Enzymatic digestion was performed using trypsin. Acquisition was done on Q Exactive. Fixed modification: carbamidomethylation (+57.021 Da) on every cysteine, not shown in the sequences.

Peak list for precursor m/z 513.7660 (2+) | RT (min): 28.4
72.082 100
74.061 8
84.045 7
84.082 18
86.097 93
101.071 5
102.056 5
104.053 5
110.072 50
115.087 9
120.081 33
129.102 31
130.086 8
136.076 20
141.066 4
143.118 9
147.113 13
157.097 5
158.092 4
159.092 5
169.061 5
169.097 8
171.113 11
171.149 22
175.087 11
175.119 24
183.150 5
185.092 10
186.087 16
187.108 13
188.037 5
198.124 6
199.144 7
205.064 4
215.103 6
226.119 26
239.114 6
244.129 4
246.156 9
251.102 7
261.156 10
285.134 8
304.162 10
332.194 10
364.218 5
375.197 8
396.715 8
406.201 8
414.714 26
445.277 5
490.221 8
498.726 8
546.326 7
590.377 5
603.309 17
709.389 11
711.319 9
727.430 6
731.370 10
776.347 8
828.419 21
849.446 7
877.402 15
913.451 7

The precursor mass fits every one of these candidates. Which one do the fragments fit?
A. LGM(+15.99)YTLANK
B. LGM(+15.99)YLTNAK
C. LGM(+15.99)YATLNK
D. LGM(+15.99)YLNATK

Option A.

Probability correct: 90%
Competing matches: LGM(+15.99)YTALNK, probability 10%
Fragment assignments for the leading candidate: 74.061 imm T | 84.082 imm K-NH3 | 86.097 imm L/I | 104.053 imm M | 129.102 y1-H2O | 130.086 y1-NH3 | 136.076 imm Y | 143.118 a2 | 147.113 y1 | 171.113 b2 | 244.129 y2-NH3 | 261.156 y2 | 332.194 y3 | 445.277 y4 | 546.326 y5 | 709.389 y6 | 849.446 y8-CH4SO | 913.451 y8
Probable co-eluting peptide: VVPQIDEAR, charge 2, m/z 513.78; its peaks: 175.119 y1 | 199.144 b2 | 246.156 y2 | 375.197 y3 | 603.309 y5 | 731.370 y6 | 828.419 y7